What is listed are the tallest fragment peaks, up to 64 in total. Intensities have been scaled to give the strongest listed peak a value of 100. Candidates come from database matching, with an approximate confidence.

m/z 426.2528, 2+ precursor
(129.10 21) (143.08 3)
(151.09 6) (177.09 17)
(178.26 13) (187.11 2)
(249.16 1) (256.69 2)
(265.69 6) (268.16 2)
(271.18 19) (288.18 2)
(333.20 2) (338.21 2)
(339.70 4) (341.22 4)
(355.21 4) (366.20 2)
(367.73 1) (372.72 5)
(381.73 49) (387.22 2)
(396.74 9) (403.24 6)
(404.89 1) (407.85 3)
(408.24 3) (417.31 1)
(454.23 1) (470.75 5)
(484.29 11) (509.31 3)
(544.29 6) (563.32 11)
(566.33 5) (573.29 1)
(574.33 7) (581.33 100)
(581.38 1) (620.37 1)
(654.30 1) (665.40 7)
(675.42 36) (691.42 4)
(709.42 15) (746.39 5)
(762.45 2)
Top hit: AAKPPPLSA
Confidence: confident
Modified residues: none
Formula: C39H66N10O11
Explained intensity: 65%
Backbone bonds with an ion: 5 of 8
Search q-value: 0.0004
Order not fixed by the main ion series: P6-L7
Fragment assignments:
143.08,b2
177.09,y2
271.18,b3
338.21,b7^2+
355.21,y7^2+
372.72,b8-H2O^2+
381.73,b8^2+
387.22,y4
563.32,y6-H2O
581.33,y6
675.42,b7
691.42,y7-H2O
709.42,y7
762.45,b8

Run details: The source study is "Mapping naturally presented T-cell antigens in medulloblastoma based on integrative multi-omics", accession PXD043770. The sample was obtained from Homo sapiens. The sample: material: brain tumor tissue; clinical group: medulloblastoma; extract: HLA class I immunoprecipitation (W6/32). Proteolytic digestion was not part of the sample preparation. How were the spectra acquired? On Orbitrap Fusion Lumos, using CID.